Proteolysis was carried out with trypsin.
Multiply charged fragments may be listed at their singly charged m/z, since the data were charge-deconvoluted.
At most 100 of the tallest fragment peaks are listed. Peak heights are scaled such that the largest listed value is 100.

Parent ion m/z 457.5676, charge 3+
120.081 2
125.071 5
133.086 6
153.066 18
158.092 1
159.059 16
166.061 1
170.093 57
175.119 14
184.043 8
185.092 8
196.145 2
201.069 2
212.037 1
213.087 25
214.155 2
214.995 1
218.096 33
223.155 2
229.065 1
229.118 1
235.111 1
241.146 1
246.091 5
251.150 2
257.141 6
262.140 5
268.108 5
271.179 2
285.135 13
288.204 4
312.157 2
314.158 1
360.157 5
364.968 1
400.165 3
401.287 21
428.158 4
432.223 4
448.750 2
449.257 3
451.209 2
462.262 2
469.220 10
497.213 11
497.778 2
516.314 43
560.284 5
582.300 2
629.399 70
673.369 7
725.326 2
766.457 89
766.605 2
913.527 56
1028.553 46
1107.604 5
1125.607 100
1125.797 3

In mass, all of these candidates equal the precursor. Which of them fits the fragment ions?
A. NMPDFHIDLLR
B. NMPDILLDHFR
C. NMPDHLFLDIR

Which one? A, NMPDFHIDLLR. The b and y ion matches total 10 for A, 5 for B and 7 for C.

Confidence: 0.99
Peak labels:
m/z 175.119: y1
m/z 288.204: y2
m/z 401.287: y3
m/z 516.314: y4
m/z 629.399: y5
m/z 766.457: y6
m/z 913.527: y7
m/z 1028.553: y8
m/z 1125.607: y9
m/z 246.091: b2
m/z 158.092: y1-17
m/z 271.179: y2-17
m/z 448.750: y7-17^2
m/z 1107.604: y9-18
m/z 229.065: b2-17
m/z 218.096: a2
m/z 185.092: internal PD-28
m/z 213.087: internal PD
m/z 223.155: internal HI-28
m/z 229.118: internal ID
m/z 251.150: internal HI
m/z 257.141: internal FH-28
m/z 285.135: internal FH
m/z 360.157: internal PDF
m/z 400.165: internal DFH
m/z 497.213: internal PDFH
m/z 725.326: internal PDFHID
m/z 120.081: F immonium